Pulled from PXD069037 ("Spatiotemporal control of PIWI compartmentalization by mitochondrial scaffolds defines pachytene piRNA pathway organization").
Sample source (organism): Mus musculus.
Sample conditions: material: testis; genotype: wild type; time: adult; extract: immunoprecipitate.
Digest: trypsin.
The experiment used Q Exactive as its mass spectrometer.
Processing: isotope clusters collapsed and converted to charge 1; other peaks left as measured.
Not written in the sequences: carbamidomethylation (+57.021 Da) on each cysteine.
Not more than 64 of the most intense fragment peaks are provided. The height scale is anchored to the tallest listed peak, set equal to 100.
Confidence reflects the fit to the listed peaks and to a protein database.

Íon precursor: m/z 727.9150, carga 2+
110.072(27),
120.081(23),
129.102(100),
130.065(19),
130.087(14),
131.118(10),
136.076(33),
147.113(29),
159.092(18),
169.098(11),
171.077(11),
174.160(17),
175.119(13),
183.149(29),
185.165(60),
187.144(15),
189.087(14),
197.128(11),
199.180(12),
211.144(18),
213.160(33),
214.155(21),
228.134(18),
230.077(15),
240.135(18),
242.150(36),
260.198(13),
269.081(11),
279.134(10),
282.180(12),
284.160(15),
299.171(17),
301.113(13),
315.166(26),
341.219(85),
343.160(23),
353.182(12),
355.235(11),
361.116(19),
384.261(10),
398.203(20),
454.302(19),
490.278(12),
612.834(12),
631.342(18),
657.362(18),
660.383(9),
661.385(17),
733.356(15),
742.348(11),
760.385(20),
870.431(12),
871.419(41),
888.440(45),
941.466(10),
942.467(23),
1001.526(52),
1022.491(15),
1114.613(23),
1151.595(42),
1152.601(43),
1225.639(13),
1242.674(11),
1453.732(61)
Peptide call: LVQLIQENQELK (confidence 99%)
Mods: none; Formula: C64H111N17O21; Calculated mass: 1453.8140 Da; Mass error: +1.0 ppm; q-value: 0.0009; Protein: 5-oxoprolinase (ATP-hydrolysing) (Oplah, A0A1B0GSQ4); Residues: 27-38
Peak identities: y1-18 (129.102), y1-17 (130.087), y1 (147.113), a2 (185.165), b2 (213.160), y2 (260.198), b3 (341.219), int(QLI) (355.235), b4 (454.302), y10-18(2+) (612.834), y5 (631.342), y6 (760.385), y7-18 (870.431), y7-17 (871.419), y7 (888.440), y8 (1001.526), y9 (1114.613), y10-17 (1225.639), y10 (1242.674)